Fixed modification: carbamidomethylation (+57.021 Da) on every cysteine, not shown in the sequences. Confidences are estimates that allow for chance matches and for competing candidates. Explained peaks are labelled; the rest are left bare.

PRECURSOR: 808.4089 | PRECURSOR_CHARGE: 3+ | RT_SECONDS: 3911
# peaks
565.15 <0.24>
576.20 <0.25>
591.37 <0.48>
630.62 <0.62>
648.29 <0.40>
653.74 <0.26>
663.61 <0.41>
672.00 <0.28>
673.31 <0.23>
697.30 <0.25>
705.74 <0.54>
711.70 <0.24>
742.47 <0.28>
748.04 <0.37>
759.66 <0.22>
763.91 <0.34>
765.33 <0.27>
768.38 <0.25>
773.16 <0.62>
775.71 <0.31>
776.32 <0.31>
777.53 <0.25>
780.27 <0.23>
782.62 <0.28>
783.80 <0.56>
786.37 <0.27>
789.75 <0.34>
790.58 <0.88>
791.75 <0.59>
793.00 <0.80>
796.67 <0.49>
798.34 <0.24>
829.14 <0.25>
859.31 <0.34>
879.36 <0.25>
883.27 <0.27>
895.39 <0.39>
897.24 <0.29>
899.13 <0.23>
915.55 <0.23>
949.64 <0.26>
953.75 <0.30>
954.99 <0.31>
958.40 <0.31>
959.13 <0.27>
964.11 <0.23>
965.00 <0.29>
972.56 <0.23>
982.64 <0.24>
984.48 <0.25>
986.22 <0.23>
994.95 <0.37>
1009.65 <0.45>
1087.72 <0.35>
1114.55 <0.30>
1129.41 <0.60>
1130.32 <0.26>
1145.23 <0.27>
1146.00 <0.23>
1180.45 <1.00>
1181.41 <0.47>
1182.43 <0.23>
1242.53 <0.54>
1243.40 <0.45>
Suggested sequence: unknown

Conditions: The digesting enzyme was trypsin. How were the ions fragmented? By CID. Expect fragment mass errors of up to 0.5 m/z.